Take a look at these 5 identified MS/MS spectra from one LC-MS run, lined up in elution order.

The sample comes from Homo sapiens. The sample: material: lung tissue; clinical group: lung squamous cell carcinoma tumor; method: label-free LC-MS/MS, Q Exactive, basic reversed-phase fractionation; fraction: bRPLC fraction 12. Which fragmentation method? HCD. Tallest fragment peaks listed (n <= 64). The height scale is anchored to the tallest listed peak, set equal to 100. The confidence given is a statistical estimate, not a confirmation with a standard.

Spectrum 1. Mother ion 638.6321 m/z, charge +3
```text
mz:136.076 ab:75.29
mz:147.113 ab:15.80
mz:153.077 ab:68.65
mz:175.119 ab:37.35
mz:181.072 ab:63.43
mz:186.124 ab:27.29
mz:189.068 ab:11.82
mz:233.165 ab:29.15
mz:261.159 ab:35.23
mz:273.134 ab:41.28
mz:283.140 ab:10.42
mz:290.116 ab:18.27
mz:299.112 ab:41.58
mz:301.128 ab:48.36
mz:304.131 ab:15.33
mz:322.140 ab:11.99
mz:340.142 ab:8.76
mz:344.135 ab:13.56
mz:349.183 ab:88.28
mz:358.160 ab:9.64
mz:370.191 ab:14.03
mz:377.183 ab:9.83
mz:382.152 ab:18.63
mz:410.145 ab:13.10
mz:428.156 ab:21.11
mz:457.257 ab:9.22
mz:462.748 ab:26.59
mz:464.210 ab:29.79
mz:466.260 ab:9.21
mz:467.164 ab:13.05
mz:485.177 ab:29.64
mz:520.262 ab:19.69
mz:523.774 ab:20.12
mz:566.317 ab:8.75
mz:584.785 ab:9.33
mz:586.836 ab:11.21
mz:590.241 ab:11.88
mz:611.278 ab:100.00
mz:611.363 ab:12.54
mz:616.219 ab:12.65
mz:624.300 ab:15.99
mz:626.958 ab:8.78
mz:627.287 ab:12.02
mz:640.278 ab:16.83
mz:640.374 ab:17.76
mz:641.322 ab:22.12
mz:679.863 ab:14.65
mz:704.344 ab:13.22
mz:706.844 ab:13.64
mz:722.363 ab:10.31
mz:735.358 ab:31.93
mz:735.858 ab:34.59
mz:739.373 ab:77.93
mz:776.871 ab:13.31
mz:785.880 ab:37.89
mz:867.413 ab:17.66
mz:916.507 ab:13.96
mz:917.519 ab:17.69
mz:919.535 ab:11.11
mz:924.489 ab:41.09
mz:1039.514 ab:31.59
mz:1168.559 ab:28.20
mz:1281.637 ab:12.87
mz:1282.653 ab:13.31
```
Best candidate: (+43.01)-HYTGMLEDGKKFDSSR - secure
Fragment annotation:
```text
mz:136.076 ab:75.29 (immonium Y)
mz:147.113 ab:15.80 (n/a)
mz:153.077 ab:68.65 (a_1)
mz:175.119 ab:37.35 (y_1)
mz:181.072 ab:63.43 (b_1)
mz:186.124 ab:27.29 (int. GK)
mz:189.068 ab:11.82 (int. GM)
mz:233.165 ab:29.15 (n/a)
mz:261.159 ab:35.23 (n/a)
mz:273.134 ab:41.28 (n/a)
mz:283.140 ab:10.42 (n/a)
mz:290.116 ab:18.27 (int. TGM)
mz:299.112 ab:41.58 (n/a)
mz:301.128 ab:48.36 (n/a)
mz:304.131 ab:15.33 (int. YTG-H2O)
mz:322.140 ab:11.99 (int. YTG)
mz:340.142 ab:8.76 (n/a)
mz:344.135 ab:13.56 (b_2)
mz:349.183 ab:88.28 (y_3)
mz:358.160 ab:9.64 (int. LED)
mz:370.191 ab:14.03 (y_6^2)
mz:377.183 ab:9.83 (n/a)
mz:382.152 ab:18.63 (n/a)
mz:410.145 ab:13.10 (n/a)
mz:428.156 ab:21.11 (n/a)
mz:457.257 ab:9.22 (n/a)
mz:462.748 ab:26.59 (y_8^2)
mz:464.210 ab:29.79 (y_4)
mz:466.260 ab:9.21 (n/a)
mz:467.164 ab:13.05 (n/a)
mz:485.177 ab:29.64 (n/a)
mz:520.262 ab:19.69 (y_9^2)
mz:523.774 ab:20.12 (n/a)
mz:566.317 ab:8.75 (n/a)
mz:584.785 ab:9.33 (y_10^2)
mz:586.836 ab:11.21 (n/a)
mz:590.241 ab:11.88 (n/a)
mz:611.278 ab:100.00 (y_5)
mz:611.363 ab:12.54 (n/a)
mz:616.219 ab:12.65 (n/a)
mz:624.300 ab:15.99 (n/a)
mz:626.958 ab:8.78 (n/a)
mz:627.287 ab:12.02 (n/a)
mz:640.278 ab:16.83 (n/a)
mz:640.374 ab:17.76 (n/a)
mz:641.322 ab:22.12 (y_11^2)
mz:679.863 ab:14.65 (n/a)
mz:704.344 ab:13.22 (n/a)
mz:706.844 ab:13.64 (y_12^2)
mz:722.363 ab:10.31 (n/a)
mz:735.358 ab:31.93 (y_13^2)
mz:735.858 ab:34.59 (y_13^2 M+1)
mz:739.373 ab:77.93 (y_6)
mz:776.871 ab:13.31 (y_14-H2O^2)
mz:785.880 ab:37.89 (y_14^2)
mz:867.413 ab:17.66 (y_15^2)
mz:916.507 ab:13.96 (n/a)
mz:917.519 ab:17.69 (n/a)
mz:919.535 ab:11.11 (n/a)
mz:924.489 ab:41.09 (y_8)
mz:1039.514 ab:31.59 (y_9)
mz:1168.559 ab:28.20 (y_10)
mz:1281.637 ab:12.87 (y_11)
mz:1282.653 ab:13.31 (n/a)
```

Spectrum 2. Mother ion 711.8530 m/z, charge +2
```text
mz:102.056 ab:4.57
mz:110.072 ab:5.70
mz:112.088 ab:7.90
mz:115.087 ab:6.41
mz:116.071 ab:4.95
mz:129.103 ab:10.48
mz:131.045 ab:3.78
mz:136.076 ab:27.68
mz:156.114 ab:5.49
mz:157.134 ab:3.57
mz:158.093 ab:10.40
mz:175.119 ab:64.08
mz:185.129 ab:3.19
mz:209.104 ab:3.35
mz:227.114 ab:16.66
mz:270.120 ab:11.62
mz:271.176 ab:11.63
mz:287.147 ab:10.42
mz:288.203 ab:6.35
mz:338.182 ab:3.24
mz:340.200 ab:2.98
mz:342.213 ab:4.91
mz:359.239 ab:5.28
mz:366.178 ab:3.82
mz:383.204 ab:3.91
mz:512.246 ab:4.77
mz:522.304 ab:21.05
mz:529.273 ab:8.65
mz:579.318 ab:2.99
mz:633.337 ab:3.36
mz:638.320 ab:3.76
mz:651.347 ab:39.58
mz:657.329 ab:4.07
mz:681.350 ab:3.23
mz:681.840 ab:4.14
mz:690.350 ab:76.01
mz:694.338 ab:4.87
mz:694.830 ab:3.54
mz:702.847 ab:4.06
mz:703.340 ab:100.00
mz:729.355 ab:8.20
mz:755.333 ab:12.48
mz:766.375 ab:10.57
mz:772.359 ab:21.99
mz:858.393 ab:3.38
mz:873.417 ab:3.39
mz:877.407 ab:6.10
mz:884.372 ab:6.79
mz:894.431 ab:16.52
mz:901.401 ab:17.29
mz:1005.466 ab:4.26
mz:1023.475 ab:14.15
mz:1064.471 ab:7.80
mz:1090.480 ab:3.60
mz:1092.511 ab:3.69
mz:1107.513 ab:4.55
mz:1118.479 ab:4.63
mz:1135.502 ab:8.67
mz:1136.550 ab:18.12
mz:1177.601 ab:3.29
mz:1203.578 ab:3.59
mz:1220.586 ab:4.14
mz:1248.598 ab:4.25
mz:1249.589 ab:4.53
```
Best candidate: (+43.01)-SRLEQDEYALR - secure
Fragment annotation:
```text
mz:102.056 ab:4.57 (immonium E)
mz:110.072 ab:5.70 (n/a)
mz:112.088 ab:7.90 (immonium R-NH3)
mz:115.087 ab:6.41 (n/a)
mz:116.071 ab:4.95 (n/a)
mz:129.103 ab:10.48 (n/a)
mz:131.045 ab:3.78 (b_1)
mz:136.076 ab:27.68 (immonium Y)
mz:156.114 ab:5.49 (n/a)
mz:157.134 ab:3.57 (int. AL-CO)
mz:158.093 ab:10.40 (y_1-NH3)
mz:175.119 ab:64.08 (y_1)
mz:185.129 ab:3.19 (int. AL)
mz:209.104 ab:3.35 (n/a)
mz:227.114 ab:16.66 (n/a)
mz:270.120 ab:11.62 (b_2-NH3)
mz:271.176 ab:11.63 (y_2-NH3)
mz:287.147 ab:10.42 (b_2)
mz:288.203 ab:6.35 (y_2)
mz:338.182 ab:3.24 (n/a)
mz:340.200 ab:2.98 (n/a)
mz:342.213 ab:4.91 (y_3-NH3)
mz:359.239 ab:5.28 (y_3)
mz:366.178 ab:3.82 (n/a)
mz:383.204 ab:3.91 (b_3-NH3)
mz:512.246 ab:4.77 (y_8^2)
mz:522.304 ab:21.05 (y_4)
mz:529.273 ab:8.65 (b_4)
mz:579.318 ab:2.99 (n/a)
mz:633.337 ab:3.36 (y_5-H2O)
mz:638.320 ab:3.76 (y_10-NH3^2)
mz:651.347 ab:39.58 (y_5)
mz:657.329 ab:4.07 (b_5)
mz:681.350 ab:3.23 (n/a)
mz:681.840 ab:4.14 (n/a)
mz:690.350 ab:76.01 (n/a)
mz:694.338 ab:4.87 (n/a)
mz:694.830 ab:3.54 (n/a)
mz:702.847 ab:4.06 (parent-H2O^2)
mz:703.340 ab:100.00 (parent-NH3^2)
mz:729.355 ab:8.20 (n/a)
mz:755.333 ab:12.48 (b_6-NH3)
mz:766.375 ab:10.57 (y_6)
mz:772.359 ab:21.99 (b_6)
mz:858.393 ab:3.38 (n/a)
mz:873.417 ab:3.39 (n/a)
mz:877.407 ab:6.10 (y_7-NH3)
mz:884.372 ab:6.79 (b_7-NH3)
mz:894.431 ab:16.52 (y_7)
mz:901.401 ab:17.29 (b_7)
mz:1005.466 ab:4.26 (y_8-H2O)
mz:1023.475 ab:14.15 (y_8)
mz:1064.471 ab:7.80 (b_8)
mz:1090.480 ab:3.60 (n/a)
mz:1092.511 ab:3.69 (n/a)
mz:1107.513 ab:4.55 (a_9)
mz:1118.479 ab:4.63 (b_9-NH3)
mz:1135.502 ab:8.67 (b_9)
mz:1136.550 ab:18.12 (y_9)
mz:1177.601 ab:3.29 (n/a)
mz:1203.578 ab:3.59 (n/a)
mz:1220.586 ab:4.14 (a_10)
mz:1248.598 ab:4.25 (b_10)
mz:1249.589 ab:4.53 (n/a)
```

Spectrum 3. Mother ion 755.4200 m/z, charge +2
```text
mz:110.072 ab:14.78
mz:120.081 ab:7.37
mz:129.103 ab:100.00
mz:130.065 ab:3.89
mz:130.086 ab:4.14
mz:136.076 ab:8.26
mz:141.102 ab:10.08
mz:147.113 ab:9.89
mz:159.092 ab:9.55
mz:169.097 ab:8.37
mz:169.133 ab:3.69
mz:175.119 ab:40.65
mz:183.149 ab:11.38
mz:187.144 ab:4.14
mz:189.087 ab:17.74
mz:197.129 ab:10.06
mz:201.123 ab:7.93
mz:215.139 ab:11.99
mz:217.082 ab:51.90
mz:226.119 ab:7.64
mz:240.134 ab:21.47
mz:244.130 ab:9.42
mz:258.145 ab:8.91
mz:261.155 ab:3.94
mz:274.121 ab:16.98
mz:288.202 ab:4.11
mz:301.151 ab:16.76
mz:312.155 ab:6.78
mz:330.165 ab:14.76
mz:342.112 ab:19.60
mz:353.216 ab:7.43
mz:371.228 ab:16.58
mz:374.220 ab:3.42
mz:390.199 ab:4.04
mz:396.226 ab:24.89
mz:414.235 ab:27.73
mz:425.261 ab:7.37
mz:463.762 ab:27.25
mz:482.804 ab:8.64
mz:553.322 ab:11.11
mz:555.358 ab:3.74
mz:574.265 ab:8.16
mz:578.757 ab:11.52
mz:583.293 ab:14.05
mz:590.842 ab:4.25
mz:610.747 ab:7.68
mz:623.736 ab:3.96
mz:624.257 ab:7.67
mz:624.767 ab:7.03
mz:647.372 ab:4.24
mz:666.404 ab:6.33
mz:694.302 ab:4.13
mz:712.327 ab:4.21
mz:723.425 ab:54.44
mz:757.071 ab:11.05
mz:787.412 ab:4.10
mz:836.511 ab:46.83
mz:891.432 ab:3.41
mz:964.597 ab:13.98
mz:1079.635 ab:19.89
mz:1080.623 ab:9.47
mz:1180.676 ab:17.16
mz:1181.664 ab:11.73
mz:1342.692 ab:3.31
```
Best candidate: SELTDKLGLQHLR - secure
Fragment annotation:
```text
mz:110.072 ab:14.78 (immonium H)
mz:120.081 ab:7.37 (n/a)
mz:129.103 ab:100.00 (n/a)
mz:130.065 ab:3.89 (n/a)
mz:130.086 ab:4.14 (n/a)
mz:136.076 ab:8.26 (n/a)
mz:141.102 ab:10.08 (n/a)
mz:147.113 ab:9.89 (n/a)
mz:159.092 ab:9.55 (n/a)
mz:169.097 ab:8.37 (n/a)
mz:169.133 ab:3.69 (n/a)
mz:175.119 ab:40.65 (y_1)
mz:183.149 ab:11.38 (n/a)
mz:187.144 ab:4.14 (n/a)
mz:189.087 ab:17.74 (a_2)
mz:197.129 ab:10.06 (n/a)
mz:201.123 ab:7.93 (n/a)
mz:215.139 ab:11.99 (n/a)
mz:217.082 ab:51.90 (b_2)
mz:226.119 ab:7.64 (n/a)
mz:240.134 ab:21.47 (n/a)
mz:244.130 ab:9.42 (n/a)
mz:258.145 ab:8.91 (n/a)
mz:261.155 ab:3.94 (n/a)
mz:274.121 ab:16.98 (n/a)
mz:288.202 ab:4.11 (y_2)
mz:301.151 ab:16.76 (n/a)
mz:312.155 ab:6.78 (b_3-H2O)
mz:330.165 ab:14.76 (b_3)
mz:342.112 ab:19.60 (n/a)
mz:353.216 ab:7.43 (n/a)
mz:371.228 ab:16.58 (n/a)
mz:374.220 ab:3.42 (n/a)
mz:390.199 ab:4.04 (n/a)
mz:396.226 ab:24.89 (n/a)
mz:414.235 ab:27.73 (int. DKLG)
mz:425.261 ab:7.37 (y_3)
mz:463.762 ab:27.25 (n/a)
mz:482.804 ab:8.64 (y_8^2)
mz:553.322 ab:11.11 (y_4)
mz:555.358 ab:3.74 (n/a)
mz:574.265 ab:8.16 (n/a)
mz:578.757 ab:11.52 (n/a)
mz:583.293 ab:14.05 (n/a)
mz:590.842 ab:4.25 (y_10^2)
mz:610.747 ab:7.68 (n/a)
mz:623.736 ab:3.96 (n/a)
mz:624.257 ab:7.67 (n/a)
mz:624.767 ab:7.03 (n/a)
mz:647.372 ab:4.24 (n/a)
mz:666.404 ab:6.33 (y_5)
mz:694.302 ab:4.13 (n/a)
mz:712.327 ab:4.21 (n/a)
mz:723.425 ab:54.44 (y_6)
mz:757.071 ab:11.05 (n/a)
mz:787.412 ab:4.10 (b_7)
mz:836.511 ab:46.83 (y_7)
mz:891.432 ab:3.41 (n/a)
mz:964.597 ab:13.98 (y_8)
mz:1079.635 ab:19.89 (y_9)
mz:1080.623 ab:9.47 (n/a)
mz:1180.676 ab:17.16 (y_10)
mz:1181.664 ab:11.73 (n/a)
mz:1342.692 ab:3.31 (n/a)
```

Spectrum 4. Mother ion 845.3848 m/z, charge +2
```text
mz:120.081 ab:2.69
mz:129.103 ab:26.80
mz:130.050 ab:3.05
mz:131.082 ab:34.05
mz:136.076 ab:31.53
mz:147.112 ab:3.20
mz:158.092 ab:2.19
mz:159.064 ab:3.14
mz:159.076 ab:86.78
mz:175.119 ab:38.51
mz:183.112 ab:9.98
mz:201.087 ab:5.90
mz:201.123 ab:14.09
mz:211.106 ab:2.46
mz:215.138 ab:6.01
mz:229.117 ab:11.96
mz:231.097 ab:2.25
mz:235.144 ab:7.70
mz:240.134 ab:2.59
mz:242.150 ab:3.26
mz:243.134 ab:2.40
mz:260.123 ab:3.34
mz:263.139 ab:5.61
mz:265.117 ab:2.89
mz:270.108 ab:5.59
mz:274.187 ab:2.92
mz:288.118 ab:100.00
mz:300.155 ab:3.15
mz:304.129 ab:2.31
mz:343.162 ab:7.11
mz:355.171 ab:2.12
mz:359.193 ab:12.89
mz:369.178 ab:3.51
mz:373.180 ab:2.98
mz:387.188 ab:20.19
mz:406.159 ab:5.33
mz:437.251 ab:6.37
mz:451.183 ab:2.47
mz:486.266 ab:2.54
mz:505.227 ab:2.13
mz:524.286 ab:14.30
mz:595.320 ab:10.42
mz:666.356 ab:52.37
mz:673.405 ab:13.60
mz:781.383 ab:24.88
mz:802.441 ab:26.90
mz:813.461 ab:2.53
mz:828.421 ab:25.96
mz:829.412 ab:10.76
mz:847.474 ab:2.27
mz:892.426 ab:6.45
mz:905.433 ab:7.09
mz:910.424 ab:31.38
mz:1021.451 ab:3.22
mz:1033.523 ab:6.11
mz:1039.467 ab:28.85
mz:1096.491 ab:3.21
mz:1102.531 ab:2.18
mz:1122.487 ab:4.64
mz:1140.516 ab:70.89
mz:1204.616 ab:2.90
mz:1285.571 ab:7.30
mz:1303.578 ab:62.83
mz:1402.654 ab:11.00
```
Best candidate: SAEVYTEEDAASYVR - secure
Fragment annotation:
```text
mz:120.081 ab:2.69 (n/a)
mz:129.103 ab:26.80 (n/a)
mz:130.050 ab:3.05 (n/a)
mz:131.082 ab:34.05 (a_2)
mz:136.076 ab:31.53 (immonium Y)
mz:147.112 ab:3.20 (n/a)
mz:158.092 ab:2.19 (y_1-NH3)
mz:159.064 ab:3.14 (n/a)
mz:159.076 ab:86.78 (b_2)
mz:175.119 ab:38.51 (y_1)
mz:183.112 ab:9.98 (n/a)
mz:201.087 ab:5.90 (int. AE)
mz:201.123 ab:14.09 (int. EV-CO)
mz:211.106 ab:2.46 (int. EV-H2O)
mz:215.138 ab:6.01 (n/a)
mz:229.117 ab:11.96 (int. EV)
mz:231.097 ab:2.25 (int. TE)
mz:235.144 ab:7.70 (int. VY-CO)
mz:240.134 ab:2.59 (n/a)
mz:242.150 ab:3.26 (n/a)
mz:243.134 ab:2.40 (n/a)
mz:260.123 ab:3.34 (a_3)
mz:263.139 ab:5.61 (int. VY)
mz:265.117 ab:2.89 (int. YT)
mz:270.108 ab:5.59 (b_3-H2O)
mz:274.187 ab:2.92 (y_2)
mz:288.118 ab:100.00 (b_3)
mz:300.155 ab:3.15 (int. AEV)
mz:304.129 ab:2.31 (n/a)
mz:343.162 ab:7.11 (n/a)
mz:355.171 ab:2.12 (n/a)
mz:359.193 ab:12.89 (a_4)
mz:369.178 ab:3.51 (b_4-H2O)
mz:373.180 ab:2.98 (n/a)
mz:387.188 ab:20.19 (b_4)
mz:406.159 ab:5.33 (n/a)
mz:437.251 ab:6.37 (y_3)
mz:451.183 ab:2.47 (n/a)
mz:486.266 ab:2.54 (n/a)
mz:505.227 ab:2.13 (n/a)
mz:524.286 ab:14.30 (y_4)
mz:595.320 ab:10.42 (y_5)
mz:666.356 ab:52.37 (y_6)
mz:673.405 ab:13.60 (n/a)
mz:781.383 ab:24.88 (y_7)
mz:802.441 ab:26.90 (n/a)
mz:813.461 ab:2.53 (n/a)
mz:828.421 ab:25.96 (n/a)
mz:829.412 ab:10.76 (n/a)
mz:847.474 ab:2.27 (n/a)
mz:892.426 ab:6.45 (n/a)
mz:905.433 ab:7.09 (n/a)
mz:910.424 ab:31.38 (y_8)
mz:1021.451 ab:3.22 (y_9-H2O)
mz:1033.523 ab:6.11 (n/a)
mz:1039.467 ab:28.85 (y_9)
mz:1096.491 ab:3.21 (n/a)
mz:1102.531 ab:2.18 (n/a)
mz:1122.487 ab:4.64 (n/a)
mz:1140.516 ab:70.89 (y_10)
mz:1204.616 ab:2.90 (n/a)
mz:1285.571 ab:7.30 (y_11-H2O)
mz:1303.578 ab:62.83 (y_11)
mz:1402.654 ab:11.00 (y_12)
```
Likely also present: RQVQSLTC(+57.02)EVDALKGTNESLER (3+), giving b_7 813.461, y_8 905.433, y_9 1033.523, b_9 1102.531

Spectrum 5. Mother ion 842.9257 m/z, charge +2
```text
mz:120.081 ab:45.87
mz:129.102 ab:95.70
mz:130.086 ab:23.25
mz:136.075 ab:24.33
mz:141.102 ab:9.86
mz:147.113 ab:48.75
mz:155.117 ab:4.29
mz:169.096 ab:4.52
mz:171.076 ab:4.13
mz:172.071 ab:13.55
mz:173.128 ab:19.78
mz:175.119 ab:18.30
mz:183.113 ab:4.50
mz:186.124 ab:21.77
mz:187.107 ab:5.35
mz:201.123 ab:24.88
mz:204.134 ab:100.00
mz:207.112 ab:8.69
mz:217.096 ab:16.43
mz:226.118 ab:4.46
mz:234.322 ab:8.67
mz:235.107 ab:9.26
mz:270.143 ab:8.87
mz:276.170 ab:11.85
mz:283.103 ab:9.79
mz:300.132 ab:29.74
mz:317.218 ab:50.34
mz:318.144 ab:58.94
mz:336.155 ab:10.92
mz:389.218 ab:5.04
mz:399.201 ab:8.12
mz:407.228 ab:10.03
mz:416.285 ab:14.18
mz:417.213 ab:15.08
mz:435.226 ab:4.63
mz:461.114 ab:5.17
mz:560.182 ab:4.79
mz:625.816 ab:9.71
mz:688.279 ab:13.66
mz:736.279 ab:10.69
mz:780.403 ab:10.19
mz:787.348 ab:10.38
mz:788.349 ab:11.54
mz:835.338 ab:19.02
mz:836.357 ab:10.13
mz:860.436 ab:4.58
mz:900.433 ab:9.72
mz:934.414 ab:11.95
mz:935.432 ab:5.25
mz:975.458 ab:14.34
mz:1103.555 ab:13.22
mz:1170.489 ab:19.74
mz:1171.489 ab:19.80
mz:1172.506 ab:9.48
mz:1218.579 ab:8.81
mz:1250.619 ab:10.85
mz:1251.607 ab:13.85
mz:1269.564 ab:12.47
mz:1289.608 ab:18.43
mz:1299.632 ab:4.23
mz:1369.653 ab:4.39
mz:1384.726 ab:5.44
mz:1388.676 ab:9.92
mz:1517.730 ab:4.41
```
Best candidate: FSTVFKDDDDVVIGK - secure
Fragment annotation:
```text
mz:120.081 ab:45.87 (immonium F)
mz:129.102 ab:95.70 (y_1-H2O)
mz:130.086 ab:23.25 (y_1-NH3)
mz:136.075 ab:24.33 (n/a)
mz:141.102 ab:9.86 (n/a)
mz:147.113 ab:48.75 (y_1)
mz:155.117 ab:4.29 (n/a)
mz:169.096 ab:4.52 (n/a)
mz:171.076 ab:4.13 (n/a)
mz:172.071 ab:13.55 (n/a)
mz:173.128 ab:19.78 (int. TV-CO)
mz:175.119 ab:18.30 (n/a)
mz:183.113 ab:4.50 (int. TV-H2O)
mz:186.124 ab:21.77 (y_2-H2O)
mz:187.107 ab:5.35 (y_2-NH3)
mz:201.123 ab:24.88 (int. TV)
mz:204.134 ab:100.00 (y_2)
mz:207.112 ab:8.69 (a_2)
mz:217.096 ab:16.43 (b_2-H2O)
mz:226.118 ab:4.46 (n/a)
mz:234.322 ab:8.67 (n/a)
mz:235.107 ab:9.26 (b_2)
mz:270.143 ab:8.87 (n/a)
mz:276.170 ab:11.85 (int. FK)
mz:283.103 ab:9.79 (n/a)
mz:300.132 ab:29.74 (n/a)
mz:317.218 ab:50.34 (y_3)
mz:318.144 ab:58.94 (b_3-H2O)
mz:336.155 ab:10.92 (b_3)
mz:389.218 ab:5.04 (n/a)
mz:399.201 ab:8.12 (n/a)
mz:407.228 ab:10.03 (a_4)
mz:416.285 ab:14.18 (y_4)
mz:417.213 ab:15.08 (b_4-H2O)
mz:435.226 ab:4.63 (b_4)
mz:461.114 ab:5.17 (int. DDDD)
mz:560.182 ab:4.79 (n/a)
mz:625.816 ab:9.71 (y_11^2)
mz:688.279 ab:13.66 (n/a)
mz:736.279 ab:10.69 (n/a)
mz:780.403 ab:10.19 (n/a)
mz:787.348 ab:10.38 (n/a)
mz:788.349 ab:11.54 (n/a)
mz:835.338 ab:19.02 (n/a)
mz:836.357 ab:10.13 (n/a)
mz:860.436 ab:4.58 (y_8)
mz:900.433 ab:9.72 (n/a)
mz:934.414 ab:11.95 (n/a)
mz:935.432 ab:5.25 (n/a)
mz:975.458 ab:14.34 (y_9)
mz:1103.555 ab:13.22 (y_10)
mz:1170.489 ab:19.74 (b_10)
mz:1171.489 ab:19.80 (b_10 M+1)
mz:1172.506 ab:9.48 (n/a)
mz:1218.579 ab:8.81 (n/a)
mz:1250.619 ab:10.85 (y_11)
mz:1251.607 ab:13.85 (n/a)
mz:1269.564 ab:12.47 (b_11)
mz:1289.608 ab:18.43 (n/a)
mz:1299.632 ab:4.23 (n/a)
mz:1369.653 ab:4.39 (n/a)
mz:1384.726 ab:5.44 (n/a)
mz:1388.676 ab:9.92 (n/a)
mz:1517.730 ab:4.41 (n/a)
```